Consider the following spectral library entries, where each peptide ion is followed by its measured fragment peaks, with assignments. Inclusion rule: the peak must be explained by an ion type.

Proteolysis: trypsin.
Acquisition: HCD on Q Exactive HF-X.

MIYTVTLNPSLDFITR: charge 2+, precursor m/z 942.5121
m=136.077 h=17 immonium Y
m=217.140 h=45 a2
m=245.135 h=40 b2
m=408.201 h=13 b3
m=491.238 h=32 b4-18
m=509.251 h=17 b4
m=536.327 h=21 y4
m=590.308 h=18 b5-18
m=691.355 h=10 b6-18
m=948.527 h=100 y8
m=1062.572 h=65 y9
m=1175.657 h=23 y10
m=1276.705 h=64 y11
m=1375.775 h=14 y12
Confidence: near certain, 99%

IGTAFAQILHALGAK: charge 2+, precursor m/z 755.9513
m=120.083 h=24 immonium F
m=129.104 h=26 y1-18
m=130.088 h=13 y1-17
m=147.115 h=36 y1
m=171.115 h=19 b2
m=212.106 h=32 internal-GTA-18
m=218.153 h=10 y2
m=219.116 h=11 internal-AF
m=230.116 h=10 internal-GTA
m=254.153 h=29 b3-18
m=272.164 h=37 b3
m=275.175 h=46 y3
m=315.207 h=12 a4
m=325.191 h=34 b4-18
m=343.202 h=20 b4
m=377.186 h=21 internal-GTAF
m=388.261 h=23 y4
m=459.298 h=36 y5
m=472.263 h=16 b5-18
m=511.319 h=10 y10^2
m=543.302 h=11 b6-18
m=584.853 h=24 y11^2
m=596.361 h=51 y6
m=620.373 h=26 y12^2
m=670.898 h=21 y13^2
m=671.395 h=22 y13^2 isotope
m=689.365 h=10 b7
m=690.406 h=10 y14-18^2
m=699.410 h=33 y14^2
m=709.446 h=61 y7
m=746.945 h=26 parent-18^2
m=747.447 h=30 parent-18^2 isotope
m=802.451 h=12 b8
m=822.529 h=49 y8
m=933.568 h=16 y9-17
m=950.590 h=63 y9
m=1021.628 h=100 y10
m=1123.644 h=14 b11
m=1168.701 h=66 y11
m=1239.738 h=18 y12
Confidence: near certain, 99%

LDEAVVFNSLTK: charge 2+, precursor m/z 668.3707
m=102.057 h=6 immonium E
m=120.083 h=17 immonium F
m=129.104 h=18 y1-18
m=130.088 h=5 y1-17
m=147.114 h=12 y1
m=171.115 h=5 internal-AV
m=201.091 h=16 internal-EA
m=201.126 h=31 a2
m=229.121 h=71 b2
m=245.079 h=16 internal-DE
m=248.164 h=14 y2
m=282.150 h=5 internal-EAV-18
m=300.159 h=9 internal-EAV
m=358.165 h=36 b3
m=411.192 h=7 b4-18
m=415.188 h=21 internal-DEAV
m=429.203 h=41 b4
m=448.282 h=9 y4
m=500.278 h=9 a5
m=528.273 h=16 b5
m=562.327 h=19 y5
m=709.397 h=68 y6
m=808.466 h=100 y7
m=907.536 h=48 y8
m=978.574 h=26 y9
m=1107.620 h=16 y10
m=1222.652 h=11 y11
Confidence: near certain, 99%